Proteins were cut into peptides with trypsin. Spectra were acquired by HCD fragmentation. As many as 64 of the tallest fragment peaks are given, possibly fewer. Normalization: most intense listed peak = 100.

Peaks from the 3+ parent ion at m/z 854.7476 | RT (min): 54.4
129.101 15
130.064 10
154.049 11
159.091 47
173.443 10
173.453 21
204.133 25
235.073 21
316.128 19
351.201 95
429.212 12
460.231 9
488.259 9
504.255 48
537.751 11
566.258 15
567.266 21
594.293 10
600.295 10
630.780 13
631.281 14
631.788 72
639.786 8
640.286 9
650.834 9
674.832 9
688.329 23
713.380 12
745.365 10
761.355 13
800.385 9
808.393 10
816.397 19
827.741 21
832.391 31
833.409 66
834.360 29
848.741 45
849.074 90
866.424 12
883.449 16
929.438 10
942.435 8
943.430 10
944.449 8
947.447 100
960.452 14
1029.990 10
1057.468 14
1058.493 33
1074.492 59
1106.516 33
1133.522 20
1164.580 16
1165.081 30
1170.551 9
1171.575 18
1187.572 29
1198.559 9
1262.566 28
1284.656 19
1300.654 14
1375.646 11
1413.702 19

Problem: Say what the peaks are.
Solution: 204.133 is y2 +GK | 351.201 is y3 +F | 504.255 is y4 +H[Oxidation] | 761.355 is y6 +QE | 832.391 is y7 +A | 960.452 is y8 +Q | 1074.492 is y9 +N | 537.751 is y9^2 | 1187.572 is y10 +L | 594.293 is y10^2 | 1300.654 is y11 +L | 650.834 is y11^2 | 808.393 is y13^2 +WE | 1164.580 is y20^2 | 235.073 is b2 +SM[Oxidation] | 834.360 is b8 | 947.447 is b9 +I | 1133.522 is b10 +W | 567.266 is b10^2 | 1262.566 is b11 +E | 631.788 is b11^2 | 1375.646 is b12 +L | 688.329 is b12^2 | 1029.990 is b18^2 | 1106.516 is b19^2 +H[Oxidation] | 129.101 is y1-H2O | 942.435 is y8-H2O | 943.430 is y8-NH3 | 1057.468 is y9-NH3 | 1170.551 is y10-NH3 | 883.449 is b9-CH4SO | 929.438 is b9-H2O | 833.409 is precursor-CH4SO^3 | 848.741 is precursor-H2O^3 | 849.074 is precursor-NH3^3 | 316.128 is int(WE) | 429.212 is int(IWE) | 159.091 is imm W | 1165.081 is y20^2+i

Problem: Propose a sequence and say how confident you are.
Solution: SM[Oxidation]GGKEDLIWELLNQAQEH[Oxidation]FGK 0.90

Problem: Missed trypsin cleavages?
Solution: 1 altogether: after K5.

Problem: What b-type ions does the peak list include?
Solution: b2, b8, b9, b10, b11, b12, b18 and b19.